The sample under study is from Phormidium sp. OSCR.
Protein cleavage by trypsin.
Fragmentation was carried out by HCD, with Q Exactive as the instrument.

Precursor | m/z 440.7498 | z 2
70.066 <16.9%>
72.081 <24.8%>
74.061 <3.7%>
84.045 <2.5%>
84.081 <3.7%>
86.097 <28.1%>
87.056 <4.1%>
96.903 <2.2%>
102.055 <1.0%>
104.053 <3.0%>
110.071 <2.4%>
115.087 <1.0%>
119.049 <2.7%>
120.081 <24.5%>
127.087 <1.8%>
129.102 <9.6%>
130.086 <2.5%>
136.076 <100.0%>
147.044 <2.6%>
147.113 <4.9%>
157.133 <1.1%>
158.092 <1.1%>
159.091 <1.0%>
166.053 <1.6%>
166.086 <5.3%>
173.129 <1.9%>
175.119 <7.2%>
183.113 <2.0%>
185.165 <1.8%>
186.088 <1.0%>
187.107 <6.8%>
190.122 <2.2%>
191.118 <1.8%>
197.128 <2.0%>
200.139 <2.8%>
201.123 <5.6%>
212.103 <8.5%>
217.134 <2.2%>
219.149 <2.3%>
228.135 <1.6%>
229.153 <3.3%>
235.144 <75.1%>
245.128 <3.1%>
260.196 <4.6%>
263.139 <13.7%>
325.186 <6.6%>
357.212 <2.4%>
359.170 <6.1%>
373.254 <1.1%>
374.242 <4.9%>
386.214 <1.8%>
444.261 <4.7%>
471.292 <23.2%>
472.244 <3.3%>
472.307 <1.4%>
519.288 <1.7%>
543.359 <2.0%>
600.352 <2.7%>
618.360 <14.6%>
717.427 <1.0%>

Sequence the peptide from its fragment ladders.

Given a precursor m/z of 440.7498 and a charge of 2+, the neutral mass equals 879.485 Da.

The y series is read from the C-terminus and starts from water plus a proton (19.018):
y1 147.113: +128.095 = K
y2 260.196: +113.083 = L/I
y3 374.242: +114.046 = N
y4 471.292: +97.050 = P
y5 618.360: +147.068 = F
y6 717.427: +99.067 = V
Gap from the last y ion to MH+: 163.07 = Y

The peptide YVFPNIK is the match, with a theoretical mass of 879.485 Da. Caveat: nothing in these steps tells L from I.

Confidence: secure, 99%
Marked peaks:
- 70.066: P immonium
- 72.081: V immonium
- 84.081: K-NH3 immonium
- 86.097: L/I immonium
- 87.056: N immonium
- 120.081: F immonium
- 129.102: y1-H2O
- 130.086: y1-NH3
- 136.076: Y immonium
- 147.113: y1
- 200.139: NI-CO internal
- 212.103: PN internal
- 228.135: NI internal
- 235.144: a2
- 245.128: b2-H2O
- 260.196: y2
- 263.139: b2
- 325.186: PNI internal
- 357.212: y3-NH3
- 359.170: FPN internal
- 374.242: y3
- 471.292: y4
- 618.360: y5
- 717.427: y6